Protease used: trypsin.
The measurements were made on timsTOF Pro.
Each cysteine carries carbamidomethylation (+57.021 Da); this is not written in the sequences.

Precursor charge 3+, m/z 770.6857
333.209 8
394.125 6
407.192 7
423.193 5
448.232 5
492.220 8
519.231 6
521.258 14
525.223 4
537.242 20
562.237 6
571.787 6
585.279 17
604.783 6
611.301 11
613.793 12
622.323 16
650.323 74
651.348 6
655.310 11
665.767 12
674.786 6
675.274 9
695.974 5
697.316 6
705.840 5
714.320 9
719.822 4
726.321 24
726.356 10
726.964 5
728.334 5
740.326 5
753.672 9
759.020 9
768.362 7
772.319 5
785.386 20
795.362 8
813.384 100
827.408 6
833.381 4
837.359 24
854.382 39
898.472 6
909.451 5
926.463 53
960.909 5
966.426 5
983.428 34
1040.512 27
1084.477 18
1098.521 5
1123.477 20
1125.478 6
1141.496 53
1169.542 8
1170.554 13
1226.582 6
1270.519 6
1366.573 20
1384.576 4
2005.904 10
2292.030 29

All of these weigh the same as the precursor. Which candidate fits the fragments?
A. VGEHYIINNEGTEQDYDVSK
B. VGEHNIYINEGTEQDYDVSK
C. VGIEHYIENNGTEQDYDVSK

B - VGEHNIYINEGTEQDYDVSK. In terms of matched b and y ions, the counts are 18 for A, 22 for B and 13 for C.

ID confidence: secure
Fragment annotation: [(813.384, "b7"), (650.323, "b6"), (1141.496, "y10"), (926.463, "b8"), (854.382, "y7"), (983.428, "y8"), (1040.512, "b9"), (837.359, "y7-NH3"), (726.321, "y6"), (1366.573, "y12-H2O"), (537.242, "b5"), (785.386, "a7"), (1123.477, "y10-H2O"), (1084.477, "y9"), (585.279, "b10++"), (622.323, "a6"), (613.793, "b11++"), (655.310, "b12-H2O++"), (611.301, "y5"), (1169.542, "b10"), (795.362, "b7-H2O"), (492.220, "y8++"), (333.209, "y3"), (407.192, "b7++"), (562.237, "y10-H2O++"), (898.472, "a8"), (1270.519, "y11"), (394.125, "int(DYD)"), (1226.582, "b11"), (604.783, "b11-H2O++"), (519.231, "b5-H2O"), (423.193, "b4"), (740.326, "y13-H2O++"), (448.232, "y4"), (909.451, "b8-NH3"), (719.822, "b13-H2O++"), (1384.576, "y12")]